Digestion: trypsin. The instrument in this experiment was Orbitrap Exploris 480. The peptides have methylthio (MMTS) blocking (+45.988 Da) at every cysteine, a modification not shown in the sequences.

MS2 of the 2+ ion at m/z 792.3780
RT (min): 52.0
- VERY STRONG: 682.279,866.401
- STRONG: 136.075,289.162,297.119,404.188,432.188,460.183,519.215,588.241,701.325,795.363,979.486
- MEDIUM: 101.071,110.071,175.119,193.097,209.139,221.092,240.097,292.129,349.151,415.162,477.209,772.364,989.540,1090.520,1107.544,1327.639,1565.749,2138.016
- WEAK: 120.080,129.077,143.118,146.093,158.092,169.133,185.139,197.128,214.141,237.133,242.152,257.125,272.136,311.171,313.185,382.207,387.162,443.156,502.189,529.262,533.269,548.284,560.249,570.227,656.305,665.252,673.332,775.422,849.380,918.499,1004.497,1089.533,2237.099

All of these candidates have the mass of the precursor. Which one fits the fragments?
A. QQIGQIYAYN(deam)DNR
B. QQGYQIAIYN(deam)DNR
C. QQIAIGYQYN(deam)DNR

Option B: QQGYQIAIYN(deam)DNR.

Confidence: confident, 99%
Peak assignments: a1 101.071, imm. Y 136.075, y1-NH3 158.092, y1 175.119, internal-GY-CO 193.097, internal-GY 221.092, b2-NH3 240.097, internal-QI 242.152, b2 257.125, y2-NH3 272.136, y2 289.162, internal-YQ 292.129, b3-NH3 297.119, internal-QIA 313.185, internal-QGY 349.151, y3-NH3 387.162, y3 404.188, b4-NH3 460.183, b4 477.209, y4-NH3 502.189, y4 519.215, b5-NH3 588.241, y5-NH3 665.252, y5 682.279, b6-NH3 701.325, b7-NH3 772.364, y6 795.363, y7-NH3 849.380, y7 866.401, y8 979.486, y9-H2O 1089.533, y9-NH3 1090.520, y9 1107.544, y11 1327.639